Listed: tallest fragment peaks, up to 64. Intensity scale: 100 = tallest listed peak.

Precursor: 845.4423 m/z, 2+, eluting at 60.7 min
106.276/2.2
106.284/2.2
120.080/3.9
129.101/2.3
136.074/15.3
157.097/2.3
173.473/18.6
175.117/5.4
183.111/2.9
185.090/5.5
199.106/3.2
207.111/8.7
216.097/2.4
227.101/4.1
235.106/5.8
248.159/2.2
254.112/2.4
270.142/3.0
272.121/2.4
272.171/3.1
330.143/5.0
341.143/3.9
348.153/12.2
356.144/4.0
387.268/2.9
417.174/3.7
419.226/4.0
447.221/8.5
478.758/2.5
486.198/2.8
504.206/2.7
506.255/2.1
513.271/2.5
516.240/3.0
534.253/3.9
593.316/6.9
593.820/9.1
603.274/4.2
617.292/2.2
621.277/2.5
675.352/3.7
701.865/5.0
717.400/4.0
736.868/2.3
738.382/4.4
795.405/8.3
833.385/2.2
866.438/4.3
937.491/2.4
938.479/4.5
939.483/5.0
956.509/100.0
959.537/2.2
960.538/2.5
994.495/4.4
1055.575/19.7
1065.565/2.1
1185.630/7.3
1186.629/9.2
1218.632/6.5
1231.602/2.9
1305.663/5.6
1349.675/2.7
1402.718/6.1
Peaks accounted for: y1 +R = 175.117; y3 +VL = 387.268; y8 = 956.509; y8^2 = 478.758; y9 +V = 1055.575; y10 +Y = 1218.632; y11 +S = 1305.663; y12 +P = 1402.718; y12^2 = 701.865; y8-17 = 939.483; y13-17^2 = 736.868; b2-18 = 183.111; b3-18 = 270.142; b6-18 = 617.292; internal SP-28 = 157.097; internal SP = 185.090; internal PT = 199.106; internal SSP-18 = 254.112; internal SSP = 272.121; internal PSY-18 = 330.143; internal PSY = 348.153; internal PSYV = 447.221; immonium Y = 136.074
Hits:
1. ISSPSYVPTQQDVLR [almost certain]
Modified residues: none
Molecular formula: C74H120N20O25
Matched intensity: 56%
Bonds covered: 7 of 14
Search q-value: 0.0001
Residues the ladder does not order: I1-S3, P8-D12, V13-L14

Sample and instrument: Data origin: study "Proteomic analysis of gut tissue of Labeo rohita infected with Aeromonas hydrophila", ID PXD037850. Sample from Labeo rohita. Recorded for this sample: material: intestine tissue; treatment: vehicle (PBS injection); time: 48 hours post infection. Peptides were generated by digestion with trypsin. Fragmentation was carried out by HCD, with Orbitrap Fusion as the instrument.